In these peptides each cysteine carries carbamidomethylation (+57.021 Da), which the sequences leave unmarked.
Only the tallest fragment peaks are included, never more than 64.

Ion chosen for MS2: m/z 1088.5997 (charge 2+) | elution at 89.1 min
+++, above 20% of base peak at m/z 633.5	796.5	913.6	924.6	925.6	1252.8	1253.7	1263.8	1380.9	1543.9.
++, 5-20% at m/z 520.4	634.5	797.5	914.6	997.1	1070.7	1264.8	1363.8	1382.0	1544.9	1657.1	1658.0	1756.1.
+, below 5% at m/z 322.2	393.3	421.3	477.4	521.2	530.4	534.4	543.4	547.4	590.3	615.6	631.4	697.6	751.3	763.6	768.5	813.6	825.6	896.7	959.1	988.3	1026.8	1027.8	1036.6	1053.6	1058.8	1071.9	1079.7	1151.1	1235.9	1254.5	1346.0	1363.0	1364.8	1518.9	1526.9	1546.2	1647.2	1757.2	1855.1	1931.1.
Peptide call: ALHVVLYQPEIPANTGNIAR, probability 99%
Modified residues: none | Calculated mass: 2175.1800 Da | Error: +2.2 ppm | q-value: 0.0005 | Cleavage: one end was not made by the enzyme
Annotation: b3 = 322.2, a4 = 393.3, b4 = 421.3, b5 = 520.4, b5 M+1 = 521.2, y5 = 530.4, b6-H2O = 615.6, y6 = 631.4, b6 = 633.5, b6 M+1 = 634.5, y14-H2O 2+ = 763.6, a7 = 768.5, b7 = 796.5, b7 M+1 = 797.5, a8 = 896.7, y9 = 913.6, y9 M+1 = 914.6, b8 = 924.6, b8 M+1 = 925.6, y10 = 1026.8, y10 M+1 = 1027.8, y12 = 1252.8, y12 M+1 = 1253.7, b11 = 1263.8, b11 M+1 = 1264.8, y13-NH3 = 1363.8, y13-NH3 M+1 = 1364.8, y13 = 1380.9, y13 M+1 = 1382.0, y14-NH3 = 1526.9, y14 = 1543.9, y14 M+1 = 1544.9, b15 = 1647.2, y15 = 1657.1, y15 M+1 = 1658.0, y16 = 1756.1, y16 M+1 = 1757.2, y17 = 1855.1, b18 = 1931.1

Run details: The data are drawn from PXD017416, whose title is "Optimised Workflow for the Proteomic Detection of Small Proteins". Organism: Bacillus subtilis subsp. subtilis str. 168. Sample conditions: strain: 168 trp+; material: cells; extract: trypsin digest; method: LTQ Orbitrap Elite, CID. Digestion was done with trypsin. The fragmentation method was CID. Fragments were measured at unit resolution, so match them within 0.5 m/z.